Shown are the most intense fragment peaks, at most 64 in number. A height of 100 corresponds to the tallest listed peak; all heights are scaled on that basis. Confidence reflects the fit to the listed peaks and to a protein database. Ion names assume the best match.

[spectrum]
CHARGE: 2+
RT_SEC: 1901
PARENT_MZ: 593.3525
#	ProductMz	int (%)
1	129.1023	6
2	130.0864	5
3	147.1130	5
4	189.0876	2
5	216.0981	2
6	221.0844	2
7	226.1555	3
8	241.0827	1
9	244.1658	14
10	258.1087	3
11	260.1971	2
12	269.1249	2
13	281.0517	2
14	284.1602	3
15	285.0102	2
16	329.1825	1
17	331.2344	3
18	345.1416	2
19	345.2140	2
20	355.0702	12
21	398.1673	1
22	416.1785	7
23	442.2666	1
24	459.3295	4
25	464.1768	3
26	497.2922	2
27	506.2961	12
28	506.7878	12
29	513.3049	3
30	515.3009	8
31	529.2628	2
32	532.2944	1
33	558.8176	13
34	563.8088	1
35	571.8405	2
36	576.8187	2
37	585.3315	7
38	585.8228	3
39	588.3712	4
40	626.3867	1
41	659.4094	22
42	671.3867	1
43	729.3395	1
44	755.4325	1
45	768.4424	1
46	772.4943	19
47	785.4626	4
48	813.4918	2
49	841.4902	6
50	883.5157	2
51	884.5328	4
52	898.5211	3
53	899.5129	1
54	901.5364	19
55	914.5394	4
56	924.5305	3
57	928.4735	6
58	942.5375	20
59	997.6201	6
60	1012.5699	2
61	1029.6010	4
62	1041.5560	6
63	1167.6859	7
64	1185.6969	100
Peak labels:
147.1130,y1
244.1658,y2
345.2140,y3
785.4626,y7
884.5328,y8
997.6201,y9
189.0876,b2
671.3867,b6
841.4902,b8
942.5375,b9
129.1023,y1-18
130.0864,y1-17
226.1555,y2-18
768.4424,y7-17
284.1602,b3-18
924.5305,b9-18
813.4918,a8
914.5394,a9
1185.6969,parent
Assignment: STIVNRGITPK
Certainty: almost certain
PTMs: none; Bond coverage: 7 of 10; Residues whose order the peaks leave open: S1-T2, N5-R6, G7-I8
Likely co-fragmented peptide: ASQEIAEKALK (2+), giving y2 260.1971, y3 331.2344, b4 416.1785, y4 459.3295, b5 529.2628, y5 588.3712, y6 659.4094, b7 729.3395, y7 772.4943, y8 901.5364, b9 928.4735, y9 1029.6010, b10 1041.5560

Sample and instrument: The sample originates from Homo sapiens. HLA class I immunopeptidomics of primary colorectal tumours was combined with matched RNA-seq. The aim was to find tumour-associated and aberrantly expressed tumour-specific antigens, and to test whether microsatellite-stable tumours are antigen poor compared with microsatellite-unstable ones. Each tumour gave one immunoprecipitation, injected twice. Sample conditions: material: primary tumor tissue (colon); clinical group: colorectal adenocarcinoma; extract: HLA class I peptides (W6/32 immunoprecipitation). Which protease was used? None; the peptides were measured undigested. MS/MS acquired on Orbitrap Ascend.